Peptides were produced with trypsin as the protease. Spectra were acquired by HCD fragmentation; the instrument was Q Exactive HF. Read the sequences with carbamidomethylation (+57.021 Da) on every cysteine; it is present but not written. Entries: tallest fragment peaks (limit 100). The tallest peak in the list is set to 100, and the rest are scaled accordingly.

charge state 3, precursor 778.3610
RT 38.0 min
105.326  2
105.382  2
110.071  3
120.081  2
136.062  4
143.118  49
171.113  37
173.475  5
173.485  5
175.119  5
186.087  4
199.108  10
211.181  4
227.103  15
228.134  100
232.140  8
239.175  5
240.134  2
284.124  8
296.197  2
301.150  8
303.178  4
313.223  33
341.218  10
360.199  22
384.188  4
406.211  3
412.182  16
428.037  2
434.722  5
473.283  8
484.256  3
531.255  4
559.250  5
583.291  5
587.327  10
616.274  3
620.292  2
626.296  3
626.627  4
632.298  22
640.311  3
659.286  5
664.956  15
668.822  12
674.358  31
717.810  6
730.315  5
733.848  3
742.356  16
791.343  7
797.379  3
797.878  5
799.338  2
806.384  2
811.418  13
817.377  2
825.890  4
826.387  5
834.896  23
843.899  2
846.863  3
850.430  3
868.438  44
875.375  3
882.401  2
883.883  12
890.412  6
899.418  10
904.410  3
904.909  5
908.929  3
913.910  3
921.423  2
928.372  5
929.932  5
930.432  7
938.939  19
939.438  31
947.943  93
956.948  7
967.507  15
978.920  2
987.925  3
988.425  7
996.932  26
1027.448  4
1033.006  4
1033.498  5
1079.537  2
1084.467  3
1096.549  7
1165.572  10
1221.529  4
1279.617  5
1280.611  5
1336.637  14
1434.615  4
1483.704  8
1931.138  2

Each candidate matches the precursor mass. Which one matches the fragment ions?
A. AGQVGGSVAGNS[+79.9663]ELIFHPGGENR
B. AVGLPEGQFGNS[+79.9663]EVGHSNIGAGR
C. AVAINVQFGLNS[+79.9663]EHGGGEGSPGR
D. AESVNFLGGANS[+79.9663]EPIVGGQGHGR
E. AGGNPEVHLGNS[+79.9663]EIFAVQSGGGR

B - AVGLPEGQFGNS[+79.9663]EVGHSNIGAGR.

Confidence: 99%
Marked peaks: Imm-H (110.071); Imm-F (120.081); a2 (143.118); b2 (171.113); y1 (175.119); int. GQ (186.087); int. PE-CO (199.108); int. PE (227.103); b3 (228.134); y2 (232.140); int. PEG (284.124); y3 (303.178); a4 (313.223); b4 (341.218); y4 (360.199); y8++ (406.211); int. PEGQ (412.182); y9++ (434.722); y5 (473.283); y10++ (484.256); int. PEGQF (559.250); y12-H3PO4++ (583.291); y6 (587.327); int. PEGQFG (616.274); y13-H3PO4++ (640.311); y14-H3PO4++ (668.822); y7 (674.358); y14++ (717.810); y15-H3PO4++ (742.356); y15++ (791.343); y16-H3PO4++ (806.384); y8 (811.418); y17-H3PO4++ (834.896); y16-NH3++ (846.863); y9-H2O (850.430); y9 (868.438); y17-NH3++ (875.375); y17++ (883.883); y18-H3PO4++ (899.418); y19-H3PO4++ (947.943); y10 (967.507); b19-NH3++ (978.920); y19-H2O++ (987.925); y19-NH3++ (988.425); y19++ (996.932); y11 (1096.549); y12-H3PO4 (1165.572); y13-H3PO4 (1279.617); y13-H3PO4 13C (1280.611); y14-H3PO4 (1336.637); y14 (1434.615); y15-H3PO4 (1483.704)